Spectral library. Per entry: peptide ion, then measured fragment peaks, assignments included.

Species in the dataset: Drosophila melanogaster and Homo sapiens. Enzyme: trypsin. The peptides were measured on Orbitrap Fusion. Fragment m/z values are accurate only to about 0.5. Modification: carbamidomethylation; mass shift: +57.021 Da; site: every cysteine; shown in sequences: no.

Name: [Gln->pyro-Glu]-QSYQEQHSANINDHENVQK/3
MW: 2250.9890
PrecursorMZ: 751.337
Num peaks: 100
129.12 73 y1-H2O
129.99 32
136.00 62 Imm-Y
147.06 45 y1
159.04 23
198.32 20
239.02 23
240.22 19
244.05 31
257.09 22
257.97 18
275.03 19 y2
292.00 19
378.99 28
442.05 20
451.47 19
471.68 30
473.90 21
490.13 29 b4
491.93 24
493.62 26
506.14 22
518.76 23
526.89 20
543.17 23
548.65 37 y9^2+
557.91 24
562.10 22
571.15 30
582.01 33
583.05 18
584.27 18
588.26 32
601.42 22
602.06 26
603.37 27
606.37 25
610.83 25
616.60 29
619.03 25
621.42 22
634.47 42
638.90 20
641.43 19 y11^2+
663.98 24
676.26 38
680.84 19
681.52 20
685.35 33
689.13 24
702.97 51 b18^3+
717.18 22
720.86 28
723.30 18
728.10 29
729.53 36
734.05 37
739.84 87
741.18 30
742.57 48
745.48 100 parent-H2O^3+
748.37 20
754.14 26
795.01 25
800.06 19
804.53 36
809.22 20
818.34 27 b14^2+
822.55 22
823.23 19
826.24 41
836.59 28
840.86 67
872.61 36
873.88 39
874.84 20
882.92 27 b15^2+
888.09 21
921.93 19
923.93 23
931.36 39
939.79 78 b16^2+
940.73 32
966.27 34
972.59 48
975.65 25
976.97 20
980.69 20
982.65 24
983.57 32 y8
986.19 20
989.48 64 b17^2+
994.43 38
995.50 23
1018.48 28
1053.63 26 b18^2+
1054.25 18
1061.45 27
1156.16 31
1157.24 25
Conf.: high, 99%

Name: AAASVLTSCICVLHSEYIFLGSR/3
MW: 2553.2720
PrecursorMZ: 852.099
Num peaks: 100
115.01 15 a2
119.99 35 Imm-F
129.08 47
130.07 29
135.99 27 Imm-Y
142.97 22 b2
147.08 17
159.05 17
169.03 22
171.06 17
175.05 27 y1
183.11 17
187.06 25
199.11 20
201.03 27
214.11 20 b3
215.09 17
227.12 15
229.15 16
230.06 20
234.01 17
235.04 26
240.06 20
243.09 14
258.08 14
263.10 14
268.12 16
274.08 14
283.06 32 b4-H2O
301.06 16 b4
311.06 17
329.08 17
354.14 17
355.07 19
372.10 18
382.09 21
383.05 14
434.09 16
442.41 14
460.10 15
552.07 15
578.29 14
585.14 16
639.25 15
661.87 15
673.55 14
691.33 15
705.42 14
714.27 25
731.29 25
732.30 16
757.24 19
761.55 15
773.25 16
790.42 14
791.19 17 y13^2+
792.40 23
793.57 15
795.40 22
820.34 19
830.17 19
834.22 18
840.63 18
843.22 19
843.94 15
846.24 15 parent-H2O^3+
857.17 18
860.58 16
867.34 15
872.31 28
876.23 14
884.67 20
887.17 14
892.79 16
916.09 21
919.29 25
926.46 15
927.38 38 y15^2+
929.26 19
945.04 14
958.24 15
959.61 18
971.16 55 y16^2+
972.28 15
1006.44 18
1007.68 15
1013.47 19
1021.57 81 y17^2+
1022.42 35
1030.23 15
1046.05 16
1071.28 23
1072.43 32
1078.11 100 y18^2+
1079.13 26
1097.96 18
1128.07 17
1171.54 25
1177.29 14
1208.46 18 y10
Conf.: high, 99%

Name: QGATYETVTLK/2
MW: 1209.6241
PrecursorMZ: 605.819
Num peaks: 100
129.18 14 y1-H2O
130.15 10
136.17 12 Imm-Y
141.13 4
145.13 6
147.15 19 y1
158.14 3 a2
159.10 3
168.15 6 b2-H2O
169.13 5
173.12 4
186.15 10 b2
187.14 7
201.19 4
212.19 4
229.21 3 a3
237.15 9
239.18 4 b3-H2O
240.15 9 b3-NH3
257.16 10 b3
260.22 12 y2
265.15 5
284.21 3
293.19 4
295.22 2
296.21 2
297.24 3
302.17 7
313.18 6
322.22 3
323.19 18
324.15 2
340.20 4 b4-H2O
341.17 18 b4-NH3
343.21 2 y3-H2O
358.21 4 b4
361.26 23 y3
362.26 3 y3 13C
376.15 3
394.30 4
395.26 3
413.21 3
427.36 4
431.15 2
438.31 2
458.27 12
459.31 4
460.32 9 y4
467.34 5
476.15 3
477.36 4
486.20 7
498.39 6
504.18 5 b5-NH3
508.25 3
512.44 2
526.34 6
543.39 3 y5-H2O
552.37 3
561.33 21 y5
562.35 6 y5 13C
570.33 2
575.00 3
576.18 2
579.32 3
587.95 18
588.93 3
596.98 100 parent-H2O^2+
597.93 6
632.27 4 b6-H2O
633.30 3
666.39 2
672.31 8 y6-H2O
673.28 3
675.21 3
689.27 3
690.35 40 y6
691.38 12 y6 13C
715.25 3
716.20 3
733.24 5 b7-H2O
734.21 3
788.34 2
795.32 4
796.31 2
832.26 4
833.22 2
835.32 3
853.34 32 y7
854.36 12 y7 13C
915.35 5
916.33 3
933.39 6 b9-H2O
934.38 3
954.43 16 y8
955.42 7 y8 13C
1025.46 8 y9
1026.47 4 y9 13C
1082.47 8 y10
1083.47 3 y10 13C
Conf.: high, 99%

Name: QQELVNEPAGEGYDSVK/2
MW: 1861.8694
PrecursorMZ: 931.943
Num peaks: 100
129.06 17 y1-H2O
130.05 7
136.11 5 Imm-Y
146.06 15
147.03 17 y1
187.08 11
210.97 6
212.09 6
215.06 8
223.09 5
226.10 7
229.05 5
239.15 17 b2-H2O
240.05 47 b2-NH3
241.11 8
243.06 9
243.99 9
246.09 5 y2
257.11 20 b2
258.09 8
327.20 5
333.19 19 y3
334.22 5
340.14 5
341.10 10
342.05 6
342.99 6
352.05 12
355.11 10
368.09 26 b3-H2O
369.06 96 b3-NH3
370.07 19 b3-NH3 13C
371.08 8
386.14 27 b3
387.08 9 b3 13C
427.14 7
437.15 9
448.08 7 y4
453.18 9
454.15 17
455.11 9
456.15 5
465.13 6
471.12 5 a4
481.21 26 b4-H2O
482.12 57 b4-NH3
483.09 16 b4-NH3 13C
499.12 10 b4
500.22 6
511.76 7 y10^2+
526.15 4
540.22 6
553.20 5
575.31 5
580.15 16
581.07 21
582.17 10
598.16 14 b5
599.05 6 b5 13C
611.22 11 y5
615.16 5
639.17 6
652.22 5
668.14 24 y6
669.10 15
673.15 9
690.17 13
691.07 7
694.11 6
695.23 7 b6-NH3
696.17 5
708.07 4
748.40 5
779.34 4 y7-H2O
797.15 9
807.24 6
823.20 11
824.28 22 b7-NH3
825.21 9 b7-NH3 13C
834.18 9
841.35 6 b7
854.17 14
855.23 16
858.25 5
876.10 6
914.39 15
915.29 8
923.06 80 parent-H2O^2+
923.82 31
925.25 9 y9
1004.24 8
1005.25 6
1022.31 100 y10
1023.28 75 y10 13C
1024.34 17
1133.31 8
1151.33 13 y11
1152.31 14
1265.37 14 y12
1266.45 15
Conf.: high, 99%

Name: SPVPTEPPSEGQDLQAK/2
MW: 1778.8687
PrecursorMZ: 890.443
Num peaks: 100
129.09 12
141.04 7
147.05 11 y1
156.99 9 a2
169.05 19
175.07 11
181.06 19
185.02 37 b2
185.99 11
187.07 8
198.96 14
204.02 9
215.04 18
218.13 15 y2
225.02 12
227.16 17
243.13 10
244.05 12
266.09 7 b3-H2O
272.10 45
283.01 9
284.08 27 b3
285.09 15
298.13 18
298.95 8
310.13 42
322.39 9
328.04 47 y3-H2O
329.07 15
340.11 15
341.15 52
346.04 7 y3
375.12 7
381.93 9
383.13 8
425.04 15
459.16 7 y4
484.08 25
502.15 8
512.14 7
526.13 6
536.58 7 y10^2+
570.53 7
583.27 14 a6
585.34 100 y11^2+
586.13 24
593.08 18 b6-H2O
596.47 7
603.94 7
611.14 31 b6
612.19 15 b6 13C
614.25 9
624.17 12
649.31 26
680.52 7
701.98 7
711.16 21
712.35 8
720.15 6
727.23 7
741.19 7 y7-H2O
748.64 59
749.34 71 y14^2+
759.24 33 y7
760.37 11 y7 13C
761.20 7
769.83 64
775.25 11
777.25 7 a8
797.21 7
798.29 7
826.28 10
841.47 17
842.44 8
855.22 7
874.20 7 b9-H2O
881.42 14 parent-H2O^2+
882.19 13
888.17 7 y8
898.93 7
927.12 7
975.33 8 y9
976.29 8
998.23 8
999.39 8
1023.30 7
1024.21 6
1042.05 7
1055.25 19
1056.32 12
1062.52 7
1072.30 15 y10
1073.33 18
1100.99 7
1152.38 10 y11-NH3
1169.38 86 y11
1170.38 73 y11 13C
1171.41 39
1198.19 9
1497.55 10
Conf.: high, 99%